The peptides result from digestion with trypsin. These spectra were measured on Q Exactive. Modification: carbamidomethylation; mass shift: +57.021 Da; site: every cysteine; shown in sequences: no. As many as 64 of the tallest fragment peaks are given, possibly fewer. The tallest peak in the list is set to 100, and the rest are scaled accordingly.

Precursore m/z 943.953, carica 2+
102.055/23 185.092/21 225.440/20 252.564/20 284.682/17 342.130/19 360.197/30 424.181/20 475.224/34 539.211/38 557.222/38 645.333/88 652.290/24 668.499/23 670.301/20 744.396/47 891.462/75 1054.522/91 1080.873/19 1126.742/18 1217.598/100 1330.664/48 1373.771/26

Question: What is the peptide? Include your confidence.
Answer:
1. DPENTLYYFVGIDNAR 99%

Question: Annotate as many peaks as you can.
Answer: y3 360.197, y4 475.224, y6 645.333, y7 744.396, y8 891.462, y9 1054.522, y10 1217.598, y11 1330.664, b3 342.130, b5 557.222, b6 670.301, b5-H2O 539.211, b6-H2O 652.290, a2 185.092, immonium E 102.055